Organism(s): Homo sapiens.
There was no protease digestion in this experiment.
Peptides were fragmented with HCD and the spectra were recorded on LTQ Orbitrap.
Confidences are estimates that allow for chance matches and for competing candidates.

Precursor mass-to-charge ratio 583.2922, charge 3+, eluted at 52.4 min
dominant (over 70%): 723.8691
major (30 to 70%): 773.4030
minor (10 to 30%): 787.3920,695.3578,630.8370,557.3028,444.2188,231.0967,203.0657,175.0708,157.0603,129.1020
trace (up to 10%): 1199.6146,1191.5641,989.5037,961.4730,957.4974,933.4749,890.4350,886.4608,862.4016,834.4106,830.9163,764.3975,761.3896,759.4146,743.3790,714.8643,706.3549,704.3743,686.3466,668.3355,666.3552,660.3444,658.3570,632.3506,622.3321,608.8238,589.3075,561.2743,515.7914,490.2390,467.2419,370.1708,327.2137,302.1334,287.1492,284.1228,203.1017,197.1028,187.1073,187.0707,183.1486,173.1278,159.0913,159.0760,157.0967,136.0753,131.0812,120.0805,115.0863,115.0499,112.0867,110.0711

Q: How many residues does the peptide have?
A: It has 16 residues.

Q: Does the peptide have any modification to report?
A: No, there is none to report.

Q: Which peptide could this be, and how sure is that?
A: SDVGEFRAVTELGRPD
Est. probability: 0.99
Runners-up: none

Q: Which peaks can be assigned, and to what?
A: 231.0967 -> y2, 444.2188 -> y4, 557.3028 -> y5, 686.3466 -> y6, 787.3920 -> y7, 886.4608 -> y8, 957.4974 -> y9, 630.8370 -> y11^2+, 695.3578 -> y12^2+, 723.8691 -> y13^2+, 773.4030 -> y14^2+, 830.9163 -> y15^2+, 203.0657 -> b2, 302.1334 -> b3, 862.4016 -> b8, 961.4730 -> b9, 1191.5641 -> b11, 370.1708 -> y3-17, 668.3355 -> y6-18, 714.8643 -> y13-18^2+, 764.3975 -> y14-18^2+, 284.1228 -> b3-18, 175.0708 -> a2, 834.4106 -> a8, 933.4749 -> a9, 129.1020 -> int(VG-28), 157.0967 -> int(VG), 159.0760 -> int(GE-28), 187.0707 -> int(GE), 327.2137 -> int(RAV), 490.2390 -> int(GEFR), 112.0867 -> imm(R-17), 120.0805 -> imm(F)